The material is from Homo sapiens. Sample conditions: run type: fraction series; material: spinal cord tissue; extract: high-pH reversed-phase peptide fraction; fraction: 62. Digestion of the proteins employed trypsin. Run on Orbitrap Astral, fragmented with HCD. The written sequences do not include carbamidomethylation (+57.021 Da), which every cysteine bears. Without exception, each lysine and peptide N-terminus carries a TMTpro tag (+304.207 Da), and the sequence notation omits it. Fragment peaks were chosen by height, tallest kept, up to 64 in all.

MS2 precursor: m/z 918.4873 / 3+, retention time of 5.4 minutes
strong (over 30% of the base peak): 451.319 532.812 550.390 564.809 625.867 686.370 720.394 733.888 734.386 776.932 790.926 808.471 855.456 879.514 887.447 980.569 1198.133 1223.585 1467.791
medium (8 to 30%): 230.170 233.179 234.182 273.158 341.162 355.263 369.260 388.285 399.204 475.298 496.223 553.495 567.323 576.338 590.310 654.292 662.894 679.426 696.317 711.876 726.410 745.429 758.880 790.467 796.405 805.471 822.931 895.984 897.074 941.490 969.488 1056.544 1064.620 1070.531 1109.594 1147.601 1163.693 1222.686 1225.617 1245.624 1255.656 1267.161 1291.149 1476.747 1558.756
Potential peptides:
  KM[Oxidation]EDSVGCLETAEEVK | 0.99
PTMs: oxidation on M2
Calculated mass: 2752.4445 Da
Precursor mass error: -1.6 ppm
Matched intensity: 32%
Backbone bonds with an ion: 11 of 15
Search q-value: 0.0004
Protein: Myosin-9 (MYH9, P35579)
Residues: 1372-1387
Protein's organism: Homo sapiens
Neutral mass: 2752.440 Da
Residues the ladder does not order: M2-D4, S5-G7
Matched peaks:
* 879.51 = y5
* 887.45 = b10^2
* 686.37 = b7^2
* 808.47 = y4
* 451.32 = y1
* 564.81 = b4^2
* 550.39 = y2
* 980.57 = y6
* 1109.59 = y7
* 1064.62 = b4-CH4SO
* 822.93 = b9^2
* 790.47 = y4-H2O
* 679.43 = y3
* 1222.69 = y8
* 369.26 = b1^2